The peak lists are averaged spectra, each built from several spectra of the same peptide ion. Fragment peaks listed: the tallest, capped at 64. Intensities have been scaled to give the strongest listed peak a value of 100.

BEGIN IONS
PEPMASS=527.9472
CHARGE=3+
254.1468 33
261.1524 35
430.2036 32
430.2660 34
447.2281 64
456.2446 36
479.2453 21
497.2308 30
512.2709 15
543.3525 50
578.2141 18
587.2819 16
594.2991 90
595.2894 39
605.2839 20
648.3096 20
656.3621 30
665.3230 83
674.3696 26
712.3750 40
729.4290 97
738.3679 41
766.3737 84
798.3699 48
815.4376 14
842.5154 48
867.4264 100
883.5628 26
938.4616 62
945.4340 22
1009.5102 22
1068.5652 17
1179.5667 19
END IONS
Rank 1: GITITSAATTAFWNK - confident, 99%
Matched intensity: 48%
Marked peaks: 254.15 b3-H2O, 261.15 y2, 430.20 y3-NH3, 447.23 y3, 594.30 y4, 648.31 y5-NH3, 665.32 y5, 766.37 y6, 867.43 y7, 938.46 y8, 1009.51 y9, 1179.57 y11-H2O

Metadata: The sample material stems from Zea mays. Fragmentation was carried out by CID.